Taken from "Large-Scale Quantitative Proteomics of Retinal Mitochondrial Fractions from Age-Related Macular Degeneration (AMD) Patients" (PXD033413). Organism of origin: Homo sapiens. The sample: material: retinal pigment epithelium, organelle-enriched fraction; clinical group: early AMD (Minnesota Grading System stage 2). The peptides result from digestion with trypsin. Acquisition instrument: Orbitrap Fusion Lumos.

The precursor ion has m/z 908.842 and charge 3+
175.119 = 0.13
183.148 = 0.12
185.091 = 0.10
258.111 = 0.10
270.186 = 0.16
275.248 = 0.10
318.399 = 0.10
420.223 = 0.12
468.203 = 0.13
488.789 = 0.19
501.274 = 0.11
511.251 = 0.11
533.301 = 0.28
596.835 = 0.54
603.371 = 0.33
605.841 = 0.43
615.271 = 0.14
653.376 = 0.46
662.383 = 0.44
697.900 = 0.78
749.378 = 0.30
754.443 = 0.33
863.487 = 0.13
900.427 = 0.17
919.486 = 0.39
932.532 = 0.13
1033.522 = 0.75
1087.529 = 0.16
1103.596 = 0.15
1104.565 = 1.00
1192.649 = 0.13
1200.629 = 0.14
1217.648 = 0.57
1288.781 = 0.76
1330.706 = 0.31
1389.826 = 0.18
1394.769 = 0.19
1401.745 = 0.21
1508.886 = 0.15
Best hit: LRPHVPYLFSLALLANGLTDLSSAR
Certainty: 0.99
Other candidates: none in contention
Elemental formula: C125H202N34O34; Calculated mass: 2723.5123 Da; Explained intensity: 70%; Bonds covered: 14 of 24; Organism: Homo sapiens; Precursor neutral mass: 2723.504 Da
Interpreted peaks: 175.119 [y1], 420.223 [y4], 488.789 [b8(2+)], 511.251 [int YLFS], 533.301 [y5], 596.835 [b10-H2O(2+)], 603.371 [b5], 605.841 [b10(2+)], 653.376 [b11-H2O(2+)], 662.383 [b11(2+)], 697.900 [b12(2+)], 749.378 [y7], 754.443 [b13(2+)], 863.487 [b7], 919.486 [y9], 1033.522 [y10], 1087.529 [y11-NH3], 1104.565 [y11], 1192.649 [b10-H2O], 1200.629 [y12-NH3], 1217.648 [y12]